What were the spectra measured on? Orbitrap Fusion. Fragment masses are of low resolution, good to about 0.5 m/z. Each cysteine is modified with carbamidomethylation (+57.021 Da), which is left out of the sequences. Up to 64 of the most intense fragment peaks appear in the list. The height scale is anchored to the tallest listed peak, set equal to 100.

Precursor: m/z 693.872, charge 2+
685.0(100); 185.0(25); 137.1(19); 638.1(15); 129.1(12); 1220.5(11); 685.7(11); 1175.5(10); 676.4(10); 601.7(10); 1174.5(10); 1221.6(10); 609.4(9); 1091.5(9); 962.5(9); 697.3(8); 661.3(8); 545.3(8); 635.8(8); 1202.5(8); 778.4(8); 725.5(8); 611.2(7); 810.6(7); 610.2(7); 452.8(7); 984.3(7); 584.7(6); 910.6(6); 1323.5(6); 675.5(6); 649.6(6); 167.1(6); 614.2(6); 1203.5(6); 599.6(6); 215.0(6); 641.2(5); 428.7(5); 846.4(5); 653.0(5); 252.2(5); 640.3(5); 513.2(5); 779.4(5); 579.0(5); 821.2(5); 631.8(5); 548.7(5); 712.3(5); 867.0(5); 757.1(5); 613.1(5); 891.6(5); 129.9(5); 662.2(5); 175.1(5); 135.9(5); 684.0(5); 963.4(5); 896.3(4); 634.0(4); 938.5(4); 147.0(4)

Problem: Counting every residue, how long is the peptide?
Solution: The peptide is 11 residues long.

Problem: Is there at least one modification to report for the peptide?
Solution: Yes, the following: a heavy SILAC label on R1 and a heavy SILAC label on R11.

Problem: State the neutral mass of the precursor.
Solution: 1385.729 Da. Working: subtract the proton mass 1.00728 from the m/z, then multiply by 2.

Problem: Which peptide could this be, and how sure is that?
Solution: R[+10.0083]EEAIHQSQLR[+10.0083]
Match probability: 0.99

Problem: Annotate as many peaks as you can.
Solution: 167.1 -> y_1-H2O, 185.0 -> y_1, 513.2 -> y_4, 545.3 -> b_9²⁺, 601.7 -> b_10²⁺ or y_10-H2O²⁺, 609.4 -> b_5, 641.2 -> y_5, 685.0 -> prec-H2O²⁺, 778.4 -> y_6, 779.4 -> y_6 M+1, 846.4 -> a_7, 962.5 -> y_8, 963.4 -> y_8 M+1, 1091.5 -> y_9, 1174.5 -> a_10, 1202.5 -> b_10, 1220.5 -> y_10, 1221.6 -> y_10 M+1

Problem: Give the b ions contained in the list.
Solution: b5, b9 and b10.

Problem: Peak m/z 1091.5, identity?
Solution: Ion y_9 is the peak at m/z 1091.5: the last 9 residues (EAIHQSQLR), charge 1+.

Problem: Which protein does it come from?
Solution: Outer dense fiber protein 2 (ODF2, Q5BJF6), residues 690 to 700.

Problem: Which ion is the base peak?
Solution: m/z 685.0 is prec-H2O²⁺: the whole peptide after loss of water.